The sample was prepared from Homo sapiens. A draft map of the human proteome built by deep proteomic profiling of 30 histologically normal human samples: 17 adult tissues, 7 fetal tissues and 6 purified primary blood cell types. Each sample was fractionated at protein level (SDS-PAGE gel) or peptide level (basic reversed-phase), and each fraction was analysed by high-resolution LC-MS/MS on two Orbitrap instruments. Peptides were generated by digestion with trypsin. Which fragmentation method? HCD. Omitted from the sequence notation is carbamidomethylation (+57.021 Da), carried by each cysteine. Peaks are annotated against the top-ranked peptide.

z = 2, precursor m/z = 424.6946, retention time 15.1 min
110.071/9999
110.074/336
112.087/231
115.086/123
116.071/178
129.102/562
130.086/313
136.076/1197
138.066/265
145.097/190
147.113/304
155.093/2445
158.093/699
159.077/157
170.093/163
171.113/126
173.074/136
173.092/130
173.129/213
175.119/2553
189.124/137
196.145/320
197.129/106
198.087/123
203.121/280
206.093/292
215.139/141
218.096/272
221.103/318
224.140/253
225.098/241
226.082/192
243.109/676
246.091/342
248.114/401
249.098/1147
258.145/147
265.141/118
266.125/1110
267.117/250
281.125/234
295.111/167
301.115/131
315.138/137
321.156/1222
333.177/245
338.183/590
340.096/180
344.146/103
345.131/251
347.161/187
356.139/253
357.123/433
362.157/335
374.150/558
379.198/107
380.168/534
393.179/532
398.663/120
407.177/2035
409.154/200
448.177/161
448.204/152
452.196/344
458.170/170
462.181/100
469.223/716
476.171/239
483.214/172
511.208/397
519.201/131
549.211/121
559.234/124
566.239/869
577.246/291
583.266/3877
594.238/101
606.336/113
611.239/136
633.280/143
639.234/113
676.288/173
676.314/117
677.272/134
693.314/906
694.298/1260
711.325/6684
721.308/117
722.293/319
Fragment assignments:
175.119 y1 +R
338.183 y2 +Y
469.223 y3 +M
583.266 y4 +N
711.325 y5 +Q
266.125 b2 +HQ
380.168 b3 +N
511.208 b4 +M
158.093 y1-17
321.156 y2-17
452.196 y3-17
566.239 y4-17
694.298 y5-17
248.114 b2-18
249.098 b2-17
362.157 b3-18
483.214 a4
218.096 int NM-28
243.109 int QN
246.091 int NM
267.117 int MY-28
295.111 int MY
374.150 int QNM
409.154 int NMY
110.071 immonium H
112.087 immonium R-17
136.076 immonium Y
Putative IDs: {"HQNMYR": "high, 99%"}
Calculated mass: 847.3759 Da | Matched intensity: 68% | Cleavages seen: 5 of 5 | Protein's organism: Homo sapiens | Observed mass: 847.375 Da